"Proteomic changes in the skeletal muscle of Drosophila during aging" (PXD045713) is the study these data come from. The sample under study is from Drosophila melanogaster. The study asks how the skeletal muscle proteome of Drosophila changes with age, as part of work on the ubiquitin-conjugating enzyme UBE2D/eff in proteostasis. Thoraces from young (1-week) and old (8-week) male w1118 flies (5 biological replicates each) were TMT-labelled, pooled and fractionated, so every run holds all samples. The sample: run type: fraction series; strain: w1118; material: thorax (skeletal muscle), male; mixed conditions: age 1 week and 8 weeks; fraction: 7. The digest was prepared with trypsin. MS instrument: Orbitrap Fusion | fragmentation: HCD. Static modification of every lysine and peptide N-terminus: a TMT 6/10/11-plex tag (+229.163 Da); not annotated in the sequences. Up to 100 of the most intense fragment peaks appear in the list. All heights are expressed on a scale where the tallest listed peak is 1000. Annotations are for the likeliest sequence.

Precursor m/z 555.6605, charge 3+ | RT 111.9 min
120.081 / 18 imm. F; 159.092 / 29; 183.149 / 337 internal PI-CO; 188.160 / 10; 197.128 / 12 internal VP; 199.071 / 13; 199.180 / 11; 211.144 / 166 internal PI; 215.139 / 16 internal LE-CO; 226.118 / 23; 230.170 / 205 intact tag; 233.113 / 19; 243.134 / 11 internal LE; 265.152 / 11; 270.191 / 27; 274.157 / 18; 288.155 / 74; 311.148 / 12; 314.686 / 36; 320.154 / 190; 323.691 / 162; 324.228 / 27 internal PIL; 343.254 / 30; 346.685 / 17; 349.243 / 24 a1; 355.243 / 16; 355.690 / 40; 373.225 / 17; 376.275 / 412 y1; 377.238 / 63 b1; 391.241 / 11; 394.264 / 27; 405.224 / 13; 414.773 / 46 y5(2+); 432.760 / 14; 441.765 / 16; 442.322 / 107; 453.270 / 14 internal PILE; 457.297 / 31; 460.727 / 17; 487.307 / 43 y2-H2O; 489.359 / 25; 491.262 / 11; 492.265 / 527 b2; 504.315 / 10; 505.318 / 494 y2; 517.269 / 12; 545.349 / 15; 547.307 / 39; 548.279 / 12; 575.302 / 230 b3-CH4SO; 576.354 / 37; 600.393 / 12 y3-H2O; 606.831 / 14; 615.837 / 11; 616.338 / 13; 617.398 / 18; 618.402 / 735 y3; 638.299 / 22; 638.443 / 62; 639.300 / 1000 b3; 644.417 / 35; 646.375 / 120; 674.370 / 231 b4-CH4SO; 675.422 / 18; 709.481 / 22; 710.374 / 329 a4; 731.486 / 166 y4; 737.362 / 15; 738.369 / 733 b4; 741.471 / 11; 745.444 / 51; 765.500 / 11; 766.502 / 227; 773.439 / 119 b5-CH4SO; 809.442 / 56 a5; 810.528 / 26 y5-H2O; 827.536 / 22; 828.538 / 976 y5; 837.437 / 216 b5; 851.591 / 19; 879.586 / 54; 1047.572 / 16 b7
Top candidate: FDM(ox)VVPILEK (confidence 99%)
PTMs: oxidation on M3
Formula: C72[13C]8H131N13[15N]2O20S
Error: -1.7 ppm
Share of listed intensity explained: 79%
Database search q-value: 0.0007
Taxon: Drosophila melanogaster
Measured neutral mass: 1663.960 Da
Order not fixed by the main ion series: none